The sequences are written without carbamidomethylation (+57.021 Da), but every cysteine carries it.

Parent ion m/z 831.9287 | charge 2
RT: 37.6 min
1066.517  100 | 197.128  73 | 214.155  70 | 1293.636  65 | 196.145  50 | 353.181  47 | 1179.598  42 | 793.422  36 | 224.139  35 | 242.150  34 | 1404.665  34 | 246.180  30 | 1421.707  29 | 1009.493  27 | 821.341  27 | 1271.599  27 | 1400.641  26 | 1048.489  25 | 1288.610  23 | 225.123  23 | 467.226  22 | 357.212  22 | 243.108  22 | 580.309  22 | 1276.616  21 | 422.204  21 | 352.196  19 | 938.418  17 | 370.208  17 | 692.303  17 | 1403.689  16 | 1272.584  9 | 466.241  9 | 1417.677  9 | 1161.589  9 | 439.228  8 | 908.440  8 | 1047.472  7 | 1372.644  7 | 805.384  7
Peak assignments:
1066.517 y9
214.155 a2
1293.636 y11
353.181 b3-NH3
1179.598 y10
793.422 y6
224.139 b2-H2O
242.150 b2
1404.665 y12-NH3
246.180 y2
1421.707 y12
1009.493 y8
1271.599 b11-NH3
1400.641 b12-NH3
1048.489 y9-H2O
1288.610 b11
225.123 b2-NH3
467.226 b4-NH3
357.212 y3-H2O
243.108 internal-QN
580.309 b5-NH3
1276.616 y11-NH3
352.196 b3-H2O
370.208 b3
1403.689 y12-H2O
466.241 b4-H2O
1417.677 b12
1161.589 y10-H2O
908.440 y7
Candidate: QLQNLGTDRFDEVK
Reliability: 99%
Modifications: none
Formula: C71H115N21O25
Monoisotopic mass: 1661.8373 Da
Share of listed intensity explained: 78%
Bonds covered: 9 of 13
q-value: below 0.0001
Neutral mass: 1661.843 Da

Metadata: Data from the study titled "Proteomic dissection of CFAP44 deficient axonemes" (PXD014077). Sample: Leishmania mexicana MHOM/GT/2001/U1103. The study asks how loss of the axonemal protein CFAP44 changes the protein composition of the Leishmania mexicana flagellar axoneme. Flagellar skeletons were purified from CFAP44 knockout promastigotes and the parental Cas9 T7 line and compared by label-free quantitative proteomics. Experimental condition: strain: MHOM/GT/2001/U1103 Cas9 T7; material: flagellar skeletons (axonemes) of promastigotes; genotype: parental (Cas9 T7); extract: detergent- and salt-insoluble flagellar skeleton fraction. Digestion was done with trypsin. Measured on Q Exactive (HCD).